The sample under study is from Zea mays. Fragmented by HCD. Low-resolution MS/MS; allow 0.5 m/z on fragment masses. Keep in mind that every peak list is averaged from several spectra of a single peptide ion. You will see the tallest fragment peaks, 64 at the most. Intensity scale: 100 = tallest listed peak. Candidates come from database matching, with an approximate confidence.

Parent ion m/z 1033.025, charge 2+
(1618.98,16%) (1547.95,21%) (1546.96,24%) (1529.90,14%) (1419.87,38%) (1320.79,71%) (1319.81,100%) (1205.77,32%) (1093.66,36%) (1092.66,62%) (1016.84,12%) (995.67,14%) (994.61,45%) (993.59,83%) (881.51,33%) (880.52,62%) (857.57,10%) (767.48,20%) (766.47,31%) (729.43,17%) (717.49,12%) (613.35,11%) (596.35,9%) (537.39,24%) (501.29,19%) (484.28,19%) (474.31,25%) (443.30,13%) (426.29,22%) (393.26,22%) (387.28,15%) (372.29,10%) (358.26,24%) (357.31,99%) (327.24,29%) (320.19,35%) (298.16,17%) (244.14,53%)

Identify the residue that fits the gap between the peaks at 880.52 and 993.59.
The residue mass of leucine or isoleucine (L/I) is 113.08, which matches the gap of 113.07.

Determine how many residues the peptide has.
18 residues long.

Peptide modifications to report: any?
No, none to report.

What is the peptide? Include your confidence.
GFDQAQVNLVINYDMPIK
Confidence: confident

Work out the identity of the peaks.
b3 320.19, y3 357.31, y3 13C 358.26, b5-H2O 501.29, b7-NH3 729.43, y6 766.47, y7 880.52, y7 13C 881.51, y8 993.59, y8 13C 994.61, y9 1092.66, y9 13C 1093.66, y10 1205.77, y11 1319.81, y11 13C 1320.79, y13-NH3 1529.90, y13 1546.96, y13 13C 1547.95

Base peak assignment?
The signal at m/z 1319.81 is annotated y11: the last 11 residues (NLVINYDMPIK), charge 1+.

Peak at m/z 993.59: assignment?
m/z 993.59 is y8: the last 8 residues (INYDMPIK), charge 1+.